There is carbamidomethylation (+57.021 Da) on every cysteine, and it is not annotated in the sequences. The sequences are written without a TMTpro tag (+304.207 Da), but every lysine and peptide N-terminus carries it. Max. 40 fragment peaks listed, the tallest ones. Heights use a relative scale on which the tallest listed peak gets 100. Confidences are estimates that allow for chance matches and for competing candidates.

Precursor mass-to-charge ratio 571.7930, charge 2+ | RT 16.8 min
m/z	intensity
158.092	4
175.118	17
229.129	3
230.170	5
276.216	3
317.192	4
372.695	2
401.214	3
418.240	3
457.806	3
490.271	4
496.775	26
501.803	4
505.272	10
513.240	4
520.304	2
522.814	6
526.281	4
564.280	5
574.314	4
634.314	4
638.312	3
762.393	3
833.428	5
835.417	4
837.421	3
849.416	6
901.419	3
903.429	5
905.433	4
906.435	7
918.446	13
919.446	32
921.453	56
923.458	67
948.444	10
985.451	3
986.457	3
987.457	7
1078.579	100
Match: GM(ox)ESTAAR 0.90
PTMs: oxidation on M2 | Elemental formula: C39[13C]7H80N12[15N]2O17S | Precursor mass error: -0.7 ppm | Share of listed intensity explained: 14% | Backbone bonds with an ion: 5 of 7 | Observed mass: 1141.571 Da | Residues the ladder does not order: G1-M2
What each peak is:
158.092	4	y1-NH3
175.118	17	y1
229.129	3	y2-NH3
230.170	5	n/a
276.216	3	n/a
317.192	4	y3
372.695	2	n/a
401.214	3	y4-NH3
418.240	3	y4
457.806	3	n/a
490.271	4	n/a
496.775	26	n/a
501.803	4	n/a
505.272	10	y5
513.240	4	n/a
520.304	2	n/a
522.814	6	n/a
526.281	4	n/a
564.280	5	n/a
574.314	4	b3-CH4SO
634.314	4	y6
638.312	3	b3
762.393	3	b5-CH4SO
833.428	5	b6-CH4SO
835.417	4	n/a
837.421	3	n/a
849.416	6	n/a
901.419	3	n/a
903.429	5	n/a
905.433	4	n/a
906.435	7	n/a
918.446	13	n/a
919.446	32	n/a
921.453	56	n/a
923.458	67	n/a
948.444	10	n/a
985.451	3	n/a
986.457	3	n/a
987.457	7	n/a
1078.579	100	n/a

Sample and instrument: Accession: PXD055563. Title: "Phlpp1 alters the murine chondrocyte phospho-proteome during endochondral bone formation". The sample originates from Mus musculus. Experimental condition: material: chondrocytes; extract: total protein (unenriched); fraction: 12. Cleaved with trypsin. The instrument was Orbitrap Fusion Lumos.